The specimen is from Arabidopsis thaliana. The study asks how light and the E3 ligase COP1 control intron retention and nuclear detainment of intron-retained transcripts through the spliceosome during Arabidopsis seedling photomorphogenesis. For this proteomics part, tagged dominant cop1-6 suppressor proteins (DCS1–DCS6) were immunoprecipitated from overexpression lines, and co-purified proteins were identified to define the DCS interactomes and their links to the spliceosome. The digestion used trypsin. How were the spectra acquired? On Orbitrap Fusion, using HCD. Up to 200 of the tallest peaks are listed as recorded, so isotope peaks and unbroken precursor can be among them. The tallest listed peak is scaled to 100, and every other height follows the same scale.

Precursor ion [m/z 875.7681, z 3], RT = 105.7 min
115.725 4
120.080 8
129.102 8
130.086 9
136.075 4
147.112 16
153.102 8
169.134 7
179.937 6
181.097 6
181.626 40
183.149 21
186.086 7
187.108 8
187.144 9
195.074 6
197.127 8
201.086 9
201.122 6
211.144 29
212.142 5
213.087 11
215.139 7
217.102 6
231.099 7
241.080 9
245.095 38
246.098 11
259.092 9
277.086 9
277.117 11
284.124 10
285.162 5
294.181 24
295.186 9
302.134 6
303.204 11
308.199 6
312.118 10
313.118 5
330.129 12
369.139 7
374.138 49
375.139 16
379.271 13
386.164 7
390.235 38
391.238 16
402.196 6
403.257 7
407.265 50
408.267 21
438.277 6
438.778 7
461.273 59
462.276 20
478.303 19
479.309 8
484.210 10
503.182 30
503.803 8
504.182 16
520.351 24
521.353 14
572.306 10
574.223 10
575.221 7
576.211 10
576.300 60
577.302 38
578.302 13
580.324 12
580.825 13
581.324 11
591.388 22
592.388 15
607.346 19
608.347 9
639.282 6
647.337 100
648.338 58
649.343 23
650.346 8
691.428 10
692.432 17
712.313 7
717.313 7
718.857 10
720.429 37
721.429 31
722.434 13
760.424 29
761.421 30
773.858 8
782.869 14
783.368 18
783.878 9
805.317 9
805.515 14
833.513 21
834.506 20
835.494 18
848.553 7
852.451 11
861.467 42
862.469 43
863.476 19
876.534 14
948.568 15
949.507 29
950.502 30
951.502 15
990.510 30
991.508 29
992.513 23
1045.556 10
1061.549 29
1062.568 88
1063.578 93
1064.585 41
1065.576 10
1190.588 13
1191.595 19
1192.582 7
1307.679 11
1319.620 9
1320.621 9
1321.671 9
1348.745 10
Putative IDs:
#1 IPPVLAELNDPM(ox)EEAETIAN(deam)ASGVK, 0.99
Mods: oxidation on M12 and deamidation on N20
Elemental formula: C113H185N27O42S
Matched intensity: 65%
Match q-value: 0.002
Precursor neutral mass: 2624.282 Da
Residues whose order the peaks leave open: I1-P2, N9-M12, G23-V24
Ions assigned:
129.102	y1-H2O
130.086	y1-NH3
147.112	y1
169.134	int(PV-CO)
183.149	a2
187.108	y4-NH3²⁺
187.144	int(TI-CO)
197.127	int(PV)
201.086	int(AE)
211.144	b2
213.087	int(DP)
215.139	int(TI)
217.102	int(PM(ox)-CO)
231.099	int(ET)
241.080	int(EE-H2O)
245.095	int(PM(ox))
246.098	int(PM(ox)) isotope
259.092	int(EE)
277.086	int(M(ox)E)
284.124	int(AET-H2O)
294.181	int(PPV)
295.186	int(PPV) isotope
302.134	int(AET)
303.204	y3
308.199	b3
312.118	int(EEA-H2O)
330.129	int(EEA)
374.138	int(PM(ox)E)
375.139	int(PM(ox)E) isotope
379.271	a4
390.235	y4
391.238	y4 isotope
407.265	b4
408.267	b4 isotope
461.273	y5
462.276	y5 isotope
478.303	int(PPVLA)
479.309	int(PPVLA) isotope
503.182	int(PM(ox)EE)
504.182	int(PM(ox)EE) isotope
520.351	b5
521.353	b5 isotope
576.300	y6
577.302	y6 isotope
578.302	y6 2nd isotope
591.388	b6
592.388	b6 isotope
607.346	int(PPVLAE)
608.347	int(PPVLAE) isotope
647.337	y7
648.338	y7 isotope
649.343	y7 2nd isotope
650.346	y7 3rd isotope
692.432	a7
720.429	b7
721.429	b7 isotope
722.434	b7 2nd isotope
760.424	y8
773.858	y15-NH3²⁺
805.515	a8
833.513	b8
861.467	y9
862.469	y9 isotope
863.476	y9 2nd isotope
990.510	y10
991.508	y10 isotope
992.513	y10 2nd isotope
1045.556	b10-NH3
1061.549	y11
1190.588	y12
1319.620	y13
1320.621	y13 isotope